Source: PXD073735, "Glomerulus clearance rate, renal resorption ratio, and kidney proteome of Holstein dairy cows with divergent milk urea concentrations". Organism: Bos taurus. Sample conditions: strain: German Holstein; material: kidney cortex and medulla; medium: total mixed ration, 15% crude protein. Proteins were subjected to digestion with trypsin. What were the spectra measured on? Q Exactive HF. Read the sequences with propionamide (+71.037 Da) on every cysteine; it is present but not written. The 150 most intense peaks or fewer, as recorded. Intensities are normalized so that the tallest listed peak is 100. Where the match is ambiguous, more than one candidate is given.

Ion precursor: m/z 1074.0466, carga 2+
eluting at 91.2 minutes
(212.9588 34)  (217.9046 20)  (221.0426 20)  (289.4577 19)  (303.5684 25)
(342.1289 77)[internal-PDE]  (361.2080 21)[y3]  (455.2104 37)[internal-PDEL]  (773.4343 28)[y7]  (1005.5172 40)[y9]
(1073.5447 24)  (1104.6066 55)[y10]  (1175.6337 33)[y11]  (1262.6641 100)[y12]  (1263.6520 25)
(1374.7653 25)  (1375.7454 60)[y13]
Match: DTTPDELLSAVMTAVLQ[Deamidated]DVK
Match confidence: 0.85
Next best: n/a
Precursor error: +3.3 ppm
Share of listed intensity explained: 70%
Order not fixed by the main ion series: D1-L7, M12-T13, A14-Q17, D18-K20